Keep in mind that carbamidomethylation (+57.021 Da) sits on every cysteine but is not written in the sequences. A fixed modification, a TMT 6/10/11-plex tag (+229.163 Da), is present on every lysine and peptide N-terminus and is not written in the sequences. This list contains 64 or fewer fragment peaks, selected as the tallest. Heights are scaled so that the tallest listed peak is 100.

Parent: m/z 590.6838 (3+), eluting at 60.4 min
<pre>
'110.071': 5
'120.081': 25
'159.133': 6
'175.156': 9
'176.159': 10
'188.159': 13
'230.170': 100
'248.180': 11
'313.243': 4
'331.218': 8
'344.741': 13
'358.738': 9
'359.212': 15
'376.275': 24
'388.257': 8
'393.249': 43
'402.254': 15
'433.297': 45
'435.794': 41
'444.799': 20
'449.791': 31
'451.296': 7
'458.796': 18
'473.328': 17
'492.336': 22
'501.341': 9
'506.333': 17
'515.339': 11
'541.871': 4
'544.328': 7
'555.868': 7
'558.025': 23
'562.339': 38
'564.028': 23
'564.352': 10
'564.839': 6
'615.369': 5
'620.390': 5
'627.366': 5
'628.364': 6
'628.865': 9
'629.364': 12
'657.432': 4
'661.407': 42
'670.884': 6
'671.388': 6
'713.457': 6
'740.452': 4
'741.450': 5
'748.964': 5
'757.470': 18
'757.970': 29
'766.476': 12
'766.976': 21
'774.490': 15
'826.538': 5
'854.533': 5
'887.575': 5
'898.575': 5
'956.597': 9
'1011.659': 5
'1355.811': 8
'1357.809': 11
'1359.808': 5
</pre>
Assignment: EKS[Phospho]LIVEGK
Match probability: 99%
Modifications: phosphorylation on S3 | Monoisotopic mass: 1769.0308 Da | Error: -0.7 ppm | Explained intensity: 50% | Organism: Homo sapiens
Labelled peaks:
- 230.170: intact tag
- 433.297: y2
- 393.249: b3-H3PO4++
- 661.407: y4
- 562.339: y3
- 449.791: b4-H3PO4++
- 376.275: y1
- 558.025: precursor-H3PO4+++
- 757.470: y5-NH3
- 506.333: b5-H3PO4++
- 359.212: b1
- 774.490: y5
- 358.738: b2++
- 956.597: y7-H3PO4
- 331.218: a1
- 555.868: b6-H3PO4++
- 544.328: y3-H2O
- 887.575: y6
- 898.575: b4-H3PO4
- 620.390: b7-H3PO4++
- 1011.659: b5-H3PO4
- 657.432: y8-H3PO4++

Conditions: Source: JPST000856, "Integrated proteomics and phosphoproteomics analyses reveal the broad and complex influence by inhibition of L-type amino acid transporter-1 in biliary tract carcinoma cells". Taxonomy: Homo sapiens. Proteins were digested with trypsin. Instrument: Q Exactive.